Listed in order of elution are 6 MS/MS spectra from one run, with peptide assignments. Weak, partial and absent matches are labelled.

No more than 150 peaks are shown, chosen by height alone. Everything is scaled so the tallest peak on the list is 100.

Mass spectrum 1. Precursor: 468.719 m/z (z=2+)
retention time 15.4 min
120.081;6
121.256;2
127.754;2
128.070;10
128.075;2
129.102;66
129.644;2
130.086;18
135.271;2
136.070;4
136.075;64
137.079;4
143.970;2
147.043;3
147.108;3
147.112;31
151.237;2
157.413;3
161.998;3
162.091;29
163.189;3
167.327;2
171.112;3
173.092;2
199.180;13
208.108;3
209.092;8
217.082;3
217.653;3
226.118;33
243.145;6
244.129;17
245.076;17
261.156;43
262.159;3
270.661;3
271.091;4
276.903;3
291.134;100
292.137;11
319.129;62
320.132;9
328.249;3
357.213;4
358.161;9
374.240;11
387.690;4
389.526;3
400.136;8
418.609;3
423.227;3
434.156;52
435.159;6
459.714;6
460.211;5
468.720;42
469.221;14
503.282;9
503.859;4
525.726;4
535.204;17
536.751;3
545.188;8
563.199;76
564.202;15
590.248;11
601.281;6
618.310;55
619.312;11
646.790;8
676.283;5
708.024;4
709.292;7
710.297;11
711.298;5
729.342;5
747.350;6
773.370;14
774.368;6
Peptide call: [Delta:H(2)C(2)]-YEDEINK
Posterior probability: 90%
Monoisotopic mass: 935.4236 Da
Assigned peaks: 147.11 [y1], 261.16 [y2], 374.24 [y3], 503.28 [y4], 618.31 [y5], 747.35 [y6], 319.13 [b2], 434.16 [b3], 563.20 [b4], 676.28 [b5], 129.10 [y1-H2O], 130.09 [y1-NH3], 243.15 [y2-H2O], 244.13 [y2-NH3], 357.21 [y3-NH3], 601.28 [y5-NH3], 729.34 [y6-H2O], 545.19 [b4-H2O], 162.09 [a1], 291.13 [a2], 535.20 [a4], 459.71 [precursor-H2O^2], 468.72 [precursor^2], 217.08 [internal ED-CO], 245.08 [internal ED], 358.16 [internal DEI], 136.08 [immonium Y], 137.08 [immonium Y M+1], 262.16 [y2 M+1], 292.14 [a2 M+1], 320.13 [b2 M+1], 435.16 [b3 M+1], 469.22 [precursor^2 M+1], 564.20 [b4 M+1], 619.31 [y5 M+1]

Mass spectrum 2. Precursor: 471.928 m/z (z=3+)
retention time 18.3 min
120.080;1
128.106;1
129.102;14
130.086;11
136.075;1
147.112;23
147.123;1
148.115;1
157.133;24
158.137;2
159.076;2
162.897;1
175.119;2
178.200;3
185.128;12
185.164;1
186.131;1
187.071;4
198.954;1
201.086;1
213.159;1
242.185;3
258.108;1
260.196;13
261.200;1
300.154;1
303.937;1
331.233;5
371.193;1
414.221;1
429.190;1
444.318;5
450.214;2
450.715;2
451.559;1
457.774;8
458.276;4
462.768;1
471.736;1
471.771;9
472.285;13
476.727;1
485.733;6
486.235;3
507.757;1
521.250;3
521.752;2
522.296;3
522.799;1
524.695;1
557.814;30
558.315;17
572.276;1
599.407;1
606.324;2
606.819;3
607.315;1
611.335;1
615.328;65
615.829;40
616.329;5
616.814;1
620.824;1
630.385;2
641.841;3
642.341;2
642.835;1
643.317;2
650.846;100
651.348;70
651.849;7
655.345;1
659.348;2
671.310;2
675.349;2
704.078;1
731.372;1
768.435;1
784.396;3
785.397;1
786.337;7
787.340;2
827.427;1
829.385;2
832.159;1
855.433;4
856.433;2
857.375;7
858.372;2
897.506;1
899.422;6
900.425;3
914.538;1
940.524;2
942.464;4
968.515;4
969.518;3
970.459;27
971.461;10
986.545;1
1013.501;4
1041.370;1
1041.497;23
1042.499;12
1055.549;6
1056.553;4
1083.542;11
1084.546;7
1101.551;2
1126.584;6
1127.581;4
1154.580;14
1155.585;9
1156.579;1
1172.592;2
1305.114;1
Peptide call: IADAEQRGELALK
Posterior probability: 90%
Runners-up: IADAEQRGELAIK [10%]
Leucine and isoleucine cannot be told apart here.
Monoisotopic mass: 1412.7623 Da
Assigned peaks, assuming the first: 147.11 [y1], 260.20 [y2], 331.23 [y3], 444.32 [y4], 630.39 [y6], 914.54 [y8], 457.77 [y8^2], 522.30 [y9^2], 557.81 [y10^2], 615.33 [y11^2], 650.85 [y12^2], 185.13 [b2], 300.15 [b3], 371.19 [b4], 784.40 [b7], 970.46 [b9], 485.73 [b9^2], 1083.54 [b10], 1154.58 [b11], 129.10 [y1-H2O], 130.09 [y1-NH3], 242.19 [y2-H2O], 606.32 [y11-H2O^2], 606.82 [y11-NH3^2], 641.84 [y12-H2O^2], 476.73 [b9-H2O^2], 157.13 [a2], 942.46 [a9], 1055.55 [a10], 1126.58 [a11], 159.08 [internal AD-CO], 187.07 [internal AD], 201.09 [internal AE], 258.11 [internal EQ], 148.12 [y1 M+1], 158.14 [a2 M+1], 186.13 [b2 M+1], 261.20 [y2 M+1], 458.28 [y8^2 M+1], 486.24 [b9^2 M+1], 522.80 [y9^2 M+1], 558.32 [y10^2 M+1], 607.32 [y11-NH3^2 M+1], 615.83 [y11^2 M+1], 616.33 [y11^2 M+2], 642.34 [y12-H2O^2 M+1], 651.35 [y12^2 M+1], 651.85 [y12^2 M+2], 785.40 [b7 M+1], 971.46 [b9 M+1], 1056.55 [a10 M+1], 1084.55 [b10 M+1], 1127.58 [a11 M+1], 1155.59 [b11 M+1], 1156.58 [b11 M+2]

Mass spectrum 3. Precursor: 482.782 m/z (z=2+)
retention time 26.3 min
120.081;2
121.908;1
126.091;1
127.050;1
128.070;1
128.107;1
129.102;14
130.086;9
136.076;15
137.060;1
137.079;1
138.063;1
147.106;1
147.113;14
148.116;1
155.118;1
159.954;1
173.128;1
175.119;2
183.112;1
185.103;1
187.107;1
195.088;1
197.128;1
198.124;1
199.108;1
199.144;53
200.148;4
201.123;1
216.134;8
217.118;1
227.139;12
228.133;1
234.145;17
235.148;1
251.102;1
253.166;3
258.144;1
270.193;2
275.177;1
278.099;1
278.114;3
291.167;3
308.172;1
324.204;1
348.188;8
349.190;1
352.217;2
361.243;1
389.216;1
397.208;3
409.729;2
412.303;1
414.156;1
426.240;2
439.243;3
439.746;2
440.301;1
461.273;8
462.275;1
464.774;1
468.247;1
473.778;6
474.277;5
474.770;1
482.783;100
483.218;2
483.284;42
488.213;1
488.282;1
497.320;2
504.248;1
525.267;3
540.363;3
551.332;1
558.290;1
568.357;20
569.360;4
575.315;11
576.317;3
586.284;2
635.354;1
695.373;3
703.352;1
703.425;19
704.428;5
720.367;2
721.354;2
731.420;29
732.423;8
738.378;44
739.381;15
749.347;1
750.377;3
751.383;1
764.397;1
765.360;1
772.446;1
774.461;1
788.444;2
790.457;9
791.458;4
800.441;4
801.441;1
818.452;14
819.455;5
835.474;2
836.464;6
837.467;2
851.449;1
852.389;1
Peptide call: IRAVGAYSK
Posterior probability: 99%
Monoisotopic mass: 963.5502 Da; Source protein: Protease 1 (P15636); Position in protein: 227-235
Assigned peaks: 147.11 [y1], 234.15 [y2], 397.21 [y3], 468.25 [y4], 525.27 [y5], 695.37 [y7], 348.19 [y7^2], 426.24 [y8^2], 270.19 [b2], 440.30 [b4], 497.32 [b5], 568.36 [b6], 731.42 [b7], 818.45 [b8], 409.73 [b8^2], 129.10 [y1-H2O], 130.09 [y1-NH3], 216.13 [y2-H2O], 217.12 [y2-NH3], 253.17 [b2-NH3], 324.20 [b3-NH3], 551.33 [b6-NH3], 800.44 [b8-H2O], 412.30 [a4], 540.36 [a6], 703.43 [a7], 790.46 [a8], 473.78 [precursor-H2O^2], 482.78 [precursor^2], 228.13 [internal AVG], 251.10 [internal YS], 136.08 [immonium Y], 137.08 [immonium Y M+1], 148.12 [y1 M+1], 235.15 [y2 M+1], 474.28 [precursor-H2O^2 M+1], 483.28 [precursor^2 M+1], 569.36 [b6 M+1], 704.43 [a7 M+1], 732.42 [b7 M+1], 791.46 [a8 M+1], 801.44 [b8-H2O M+1], 819.46 [b8 M+1]

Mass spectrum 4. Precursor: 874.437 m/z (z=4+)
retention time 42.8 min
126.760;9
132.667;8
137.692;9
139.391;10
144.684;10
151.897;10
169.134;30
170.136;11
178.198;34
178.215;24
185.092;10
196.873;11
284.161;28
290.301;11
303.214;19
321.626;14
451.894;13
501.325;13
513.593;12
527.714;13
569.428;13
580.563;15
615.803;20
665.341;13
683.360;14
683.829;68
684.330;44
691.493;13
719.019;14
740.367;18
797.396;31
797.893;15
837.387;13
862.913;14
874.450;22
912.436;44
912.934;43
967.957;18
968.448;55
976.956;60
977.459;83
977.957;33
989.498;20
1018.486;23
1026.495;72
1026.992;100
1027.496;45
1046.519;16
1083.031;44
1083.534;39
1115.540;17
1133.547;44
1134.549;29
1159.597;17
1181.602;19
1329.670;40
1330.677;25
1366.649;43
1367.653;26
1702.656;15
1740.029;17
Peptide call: SPVPVTSFSSSGPVLVETENLPQNSAADQHDRK via the M+1 peak
Posterior probability: 90%
Monoisotopic mass: 3492.7121 Da; Source protein: Band 4.1-like protein 5 (Epb41l5, Q5FVG2); Position in protein: 412-444
Assigned peaks: 303.21 [y2], 683.36 [y5], 1366.65 [y12], 683.83 [y12^2], 740.37 [y13^2], 797.40 [y14^2], 912.44 [y16^2], 976.96 [y17^2], 1026.50 [y18^2], 1083.03 [y19^2], 185.09 [b2], 284.16 [b3], 989.50 [b10], 1133.55 [b12], 1329.67 [b14], 665.34 [y5-H2O], 967.96 [y17-H2O^2], 968.45 [y17-NH3^2], 1115.54 [b12-H2O], 684.33 [y12^2 M+1], 797.89 [y14^2 M+1], 912.93 [y16^2 M+1], 977.46 [y17^2 M+1], 977.96 [y17^2 M+2], 1026.99 [y18^2 M+1], 1027.50 [y18^2 M+2], 1083.53 [y19^2 M+1], 1134.55 [b12 M+1], 1330.68 [b14 M+1], 1367.65 [y12 M+1]

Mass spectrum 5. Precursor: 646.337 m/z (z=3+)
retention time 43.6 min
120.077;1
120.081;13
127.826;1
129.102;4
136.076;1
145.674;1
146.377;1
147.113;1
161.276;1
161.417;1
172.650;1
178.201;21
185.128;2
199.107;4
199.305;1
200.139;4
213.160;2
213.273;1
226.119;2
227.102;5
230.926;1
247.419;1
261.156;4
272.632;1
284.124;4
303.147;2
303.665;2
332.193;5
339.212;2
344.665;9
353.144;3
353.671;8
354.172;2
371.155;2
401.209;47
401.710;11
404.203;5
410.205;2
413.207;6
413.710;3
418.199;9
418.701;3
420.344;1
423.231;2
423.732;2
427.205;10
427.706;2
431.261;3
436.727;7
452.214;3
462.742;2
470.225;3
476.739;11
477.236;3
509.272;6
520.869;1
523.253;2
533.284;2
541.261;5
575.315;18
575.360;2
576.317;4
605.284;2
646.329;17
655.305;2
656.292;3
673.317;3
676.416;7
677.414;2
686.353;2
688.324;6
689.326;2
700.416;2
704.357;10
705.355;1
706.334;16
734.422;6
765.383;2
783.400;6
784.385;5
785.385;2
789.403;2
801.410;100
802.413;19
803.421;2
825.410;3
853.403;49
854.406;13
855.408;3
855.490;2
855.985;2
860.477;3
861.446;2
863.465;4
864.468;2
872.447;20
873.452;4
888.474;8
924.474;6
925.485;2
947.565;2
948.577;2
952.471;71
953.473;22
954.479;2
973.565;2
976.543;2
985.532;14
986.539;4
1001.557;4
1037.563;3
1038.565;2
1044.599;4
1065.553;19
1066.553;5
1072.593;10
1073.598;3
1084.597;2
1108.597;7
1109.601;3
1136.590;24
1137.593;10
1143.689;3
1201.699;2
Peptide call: [Delta:H(2)C(2)]-RFM[Oxidation]QTFVLAPEGSVANK
Posterior probability: 80%
Runners-up: something unlisted [20%]
Assigned peaks: 147.11 [y1], 261.16 [y2], 332.19 [y3], 431.26 [y4], 575.32 [y6], 704.36 [y7], 801.41 [y8], 401.21 [y8^2], 872.45 [y9], 436.73 [y9^2], 985.53 [y10], 1084.60 [y11], 605.28 [b4], 303.15 [b4^2], 706.33 [b5], 353.67 [b5^2], 853.40 [b6], 427.21 [b6^2], 952.47 [b7], 476.74 [b7^2], 1065.55 [b8], 533.28 [b8^2], 1136.59 [b9], 129.10 [y1-H2O], 686.35 [y7-H2O], 783.40 [y8-H2O], 784.39 [y8-NH3], 688.32 [b5-H2O], 344.67 [b5-H2O^2], 789.40 [b6-CH4SO], 418.20 [b6-H2O^2], 888.47 [b7-CH4SO], 1001.56 [b8-CH4SO], 1072.59 [b9-CH4SO], 825.41 [a6], 924.47 [a7], 1037.56 [a8], 1108.60 [a9], 185.13 [internal LA], 199.11 [internal PE-CO], 213.16 [internal VL], 227.10 [internal PE], 284.12 [internal PEG], 371.16 [internal PEGS], 470.23 [internal PEGSV], 541.26 [internal PEGSVA], 120.08 [immonium F], 354.17 [b5^2 M+1], 401.71 [y8^2 M+1], 418.70 [b6-H2O^2 M+1], 427.71 [b6^2 M+1], 477.24 [b7^2 M+1], 576.32 [y6 M+1], 689.33 [b5-H2O M+1], 705.36 [y7 M+1], 785.39 [y8-NH3 M+1], 802.41 [y8 M+1], 803.42 [y8 M+2], 854.41 [b6 M+1], 855.41 [b6 M+2], 873.45 [y9 M+1], 925.49 [a7 M+1], 953.47 [b7 M+1], 954.48 [b7 M+2], 986.54 [y10 M+1], 1038.57 [a8 M+1], 1066.55 [b8 M+1], 1073.60 [b9-CH4SO M+1], 1109.60 [a9 M+1], 1137.59 [b9 M+1]

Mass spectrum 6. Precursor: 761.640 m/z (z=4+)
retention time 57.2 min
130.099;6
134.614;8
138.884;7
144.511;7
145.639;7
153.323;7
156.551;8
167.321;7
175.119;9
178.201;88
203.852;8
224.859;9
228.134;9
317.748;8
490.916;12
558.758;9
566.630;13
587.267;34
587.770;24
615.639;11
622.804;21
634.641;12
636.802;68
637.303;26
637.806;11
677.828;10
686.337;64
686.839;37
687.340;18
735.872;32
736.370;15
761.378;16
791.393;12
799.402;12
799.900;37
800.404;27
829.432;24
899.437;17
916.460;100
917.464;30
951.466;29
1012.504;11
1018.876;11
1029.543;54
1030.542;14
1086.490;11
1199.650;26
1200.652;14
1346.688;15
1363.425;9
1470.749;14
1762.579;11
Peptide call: unassigned

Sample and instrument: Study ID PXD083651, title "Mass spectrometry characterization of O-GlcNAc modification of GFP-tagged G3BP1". Species listed for the study: Homo sapiens and Rattus norvegicus. Sample details: strain: H9c2; material: cardiomyoblast cells, GFP-Trap eluate gel band; genotype: overexpression of human EGFP-G3BP1 (adenovirus); dose: MOI 50; time: 24 h after transduction; medium: DMEM with 10% fetal bovine serum; extract: GFP-Trap pull-down, in-gel trypsin digest; fraction: gel bands a-b (~79 kDa doublet). Cleaved with trypsin. Fragmentation by HCD; spectra measured on Orbitrap Fusion Lumos.